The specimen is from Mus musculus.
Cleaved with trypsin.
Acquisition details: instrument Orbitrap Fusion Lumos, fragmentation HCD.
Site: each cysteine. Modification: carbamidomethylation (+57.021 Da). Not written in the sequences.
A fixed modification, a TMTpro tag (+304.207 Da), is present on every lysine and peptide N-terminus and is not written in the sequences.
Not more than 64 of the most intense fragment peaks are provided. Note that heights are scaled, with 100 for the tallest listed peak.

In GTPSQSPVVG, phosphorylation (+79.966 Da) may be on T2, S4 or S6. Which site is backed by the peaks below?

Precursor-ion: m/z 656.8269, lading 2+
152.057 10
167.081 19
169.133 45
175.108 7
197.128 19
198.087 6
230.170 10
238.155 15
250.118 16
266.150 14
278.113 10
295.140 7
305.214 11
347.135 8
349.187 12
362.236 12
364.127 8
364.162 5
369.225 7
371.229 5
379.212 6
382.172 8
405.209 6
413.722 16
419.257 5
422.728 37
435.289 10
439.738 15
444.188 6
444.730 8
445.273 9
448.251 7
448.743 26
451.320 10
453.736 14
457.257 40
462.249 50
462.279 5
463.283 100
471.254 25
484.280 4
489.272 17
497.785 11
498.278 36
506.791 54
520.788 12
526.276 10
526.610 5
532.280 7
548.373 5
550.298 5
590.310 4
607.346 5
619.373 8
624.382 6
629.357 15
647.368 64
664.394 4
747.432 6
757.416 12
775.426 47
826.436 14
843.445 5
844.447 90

Site: S6. Peptide: GTPSQS(ph)PVVG. When tested against b4 at 647.368 and b5 at 775.426, the placement at S6 holds and the placement at S4 does not. Looking at b2 at 463.283, b4 at 647.368 and b5 at 775.426, the match is with S6, not with T2.

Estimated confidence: almost certain
What each peak is:
175.108 y2
371.229 y4
362.236 b1
463.283 b2
647.368 b4
775.426 b5
445.273 b2-H2O
629.357 b4-H2O
757.416 b5-H2O
844.447 b6-H3PO4
435.289 a2
619.373 a4
747.432 a5
364.127 int. S(ph)PV
305.214 whole tag